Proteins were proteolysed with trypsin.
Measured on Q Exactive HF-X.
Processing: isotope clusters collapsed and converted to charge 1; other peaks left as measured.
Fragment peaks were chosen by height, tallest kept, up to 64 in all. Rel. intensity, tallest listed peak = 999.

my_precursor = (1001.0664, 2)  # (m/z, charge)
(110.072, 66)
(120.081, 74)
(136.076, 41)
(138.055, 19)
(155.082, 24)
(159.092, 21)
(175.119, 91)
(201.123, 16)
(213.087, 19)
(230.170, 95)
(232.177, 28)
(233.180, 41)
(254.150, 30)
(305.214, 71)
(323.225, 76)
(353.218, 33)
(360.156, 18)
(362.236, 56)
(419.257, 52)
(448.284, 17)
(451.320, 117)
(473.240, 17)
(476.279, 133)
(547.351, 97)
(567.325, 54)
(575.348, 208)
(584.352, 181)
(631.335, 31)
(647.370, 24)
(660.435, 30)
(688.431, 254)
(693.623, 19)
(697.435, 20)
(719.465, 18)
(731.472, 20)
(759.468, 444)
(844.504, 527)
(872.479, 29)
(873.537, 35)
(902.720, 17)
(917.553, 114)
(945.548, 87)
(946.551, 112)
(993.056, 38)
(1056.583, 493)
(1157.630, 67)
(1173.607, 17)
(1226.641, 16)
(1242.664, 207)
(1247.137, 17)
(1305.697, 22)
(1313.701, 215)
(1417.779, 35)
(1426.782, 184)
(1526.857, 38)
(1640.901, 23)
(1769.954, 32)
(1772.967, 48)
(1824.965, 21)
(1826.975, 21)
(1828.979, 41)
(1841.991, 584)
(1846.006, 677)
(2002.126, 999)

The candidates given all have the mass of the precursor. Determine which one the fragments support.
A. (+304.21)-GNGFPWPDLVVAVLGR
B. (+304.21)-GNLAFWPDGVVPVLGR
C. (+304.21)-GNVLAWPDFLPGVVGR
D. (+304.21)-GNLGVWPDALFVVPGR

The answer is (+304.21)-GNVLAWPDFLPGVVGR, option C. Number of matched b and y ions: 3 for A, 3 for B, 16 for C and 3 for D.

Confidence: very strong
Matched peaks: 844.504 = y8; 1056.583 = y10; 759.468 = b5; 688.431 = b4; 1313.701 = y12; 575.348 = b3; 1242.664 = y11; 1426.782 = y13; 584.352 = y6; 476.279 = b2; 917.553 = a6; 547.351 = a3; 175.119 = y1; 945.548 = b6; 120.081 = F immonium; 305.214 = tag ion; 1157.630 = b8; 362.236 = b1; 567.325 = y6-NH3; 1417.779 = b10; 353.218 = int. PGVV; 254.150 = int. PGV; 660.435 = a4; 155.082 = int. PG; 159.092 = W immonium; 697.435 = y7; 731.472 = a5; 213.087 = int. PD; 360.156 = int. PDF; 448.284 = a2; 473.240 = int. PDFL